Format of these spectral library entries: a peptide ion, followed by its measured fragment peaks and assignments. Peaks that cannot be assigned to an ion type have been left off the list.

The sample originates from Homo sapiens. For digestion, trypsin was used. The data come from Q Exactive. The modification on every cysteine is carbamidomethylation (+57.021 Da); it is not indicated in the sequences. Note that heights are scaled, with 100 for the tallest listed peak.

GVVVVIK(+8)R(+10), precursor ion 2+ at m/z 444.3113
72.081 100 immonium V
86.096 23 immonium L/I
129.102 61 a2
157.097 31 b2
171.149 30 internal VV-CO
185.127 24 y1
199.144 17 internal VV
256.166 26 b3
267.197 5 y4++
316.733 11 y5++
321.235 4 y2
355.235 4 b4
366.267 8 y6++
434.321 15 y3
533.389 35 y4
632.457 23 y5
731.521 9 y6
Certainty: 99%

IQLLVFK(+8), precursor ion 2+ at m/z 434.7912
72.081 4 immonium V
84.044 3 immonium Q-NH3
86.096 100 immonium L/I
101.071 2 immonium Q
120.081 10 immonium F
137.116 10 y1-H2O
155.127 13 y1
199.180 4 internal LL-CO
225.122 4 b2-NH3
227.174 7 internal LL
242.149 10 b2
302.195 11 y2
326.243 2 internal LLV
355.234 5 b3
401.262 3 y3
627.433 3 y5
Certainty: 98%

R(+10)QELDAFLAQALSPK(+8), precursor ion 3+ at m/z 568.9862
120.081 72 immonium F
137.116 100 y1-H2O
155.127 10 y1
252.180 26 y2
339.211 25 y3
523.335 10 y5
652.327 31 b5
722.424 15 y7
723.368 32 b6
842.435 20 a7
870.430 49 b7
Certainty: 99%